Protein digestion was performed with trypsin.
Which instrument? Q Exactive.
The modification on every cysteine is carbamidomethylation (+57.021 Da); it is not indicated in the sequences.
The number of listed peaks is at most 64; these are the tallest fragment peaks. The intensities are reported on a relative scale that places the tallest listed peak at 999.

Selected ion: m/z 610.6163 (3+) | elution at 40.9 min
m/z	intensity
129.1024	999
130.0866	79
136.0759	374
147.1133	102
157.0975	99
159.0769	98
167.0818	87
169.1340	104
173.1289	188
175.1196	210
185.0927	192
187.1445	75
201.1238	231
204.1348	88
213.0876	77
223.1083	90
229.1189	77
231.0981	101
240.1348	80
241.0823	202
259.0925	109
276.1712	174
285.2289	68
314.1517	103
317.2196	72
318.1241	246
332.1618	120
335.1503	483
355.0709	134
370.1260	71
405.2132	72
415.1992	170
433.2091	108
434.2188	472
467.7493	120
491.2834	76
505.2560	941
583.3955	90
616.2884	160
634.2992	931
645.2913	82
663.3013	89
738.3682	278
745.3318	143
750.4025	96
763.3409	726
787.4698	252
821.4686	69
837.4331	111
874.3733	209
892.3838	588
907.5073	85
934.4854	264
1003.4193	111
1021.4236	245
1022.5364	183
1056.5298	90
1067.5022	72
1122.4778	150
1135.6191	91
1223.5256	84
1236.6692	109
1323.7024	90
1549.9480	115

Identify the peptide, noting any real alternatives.
- FKPSFTTEEEEAVCR, secure, 98%

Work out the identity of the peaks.
175.1196 y1 +R, 335.1503 y2 +C, 434.2188 y3 +V, 505.2560 y4 +A, 634.2992 y5 +E, 763.3409 y6 +E, 892.3838 y7 +E, 1021.4236 y8 +E, 1122.4778 y9 +T, 1223.5256 y10 +T, 276.1712 b2 +FK, 405.2132 b7²⁺, 1067.5022 b9 +EE, 663.3013 b11²⁺ +EE, 318.1241 y2-NH3, 616.2884 y5-H2O, 745.3318 y6-H2O, 874.3733 y7-H2O, 1003.4193 y8-H2O, 157.0975 int(PS-CO), 167.0818 int(PS-H2O), 185.0927 int(PS), 213.0876 int(TE-H2O), 231.0981 int(TE), 241.0823 int(EE-H2O), 259.0925 int(EE), 314.1517 int(PSF-H2O), 332.1618 int(PSF), 433.2091 int(PSFT)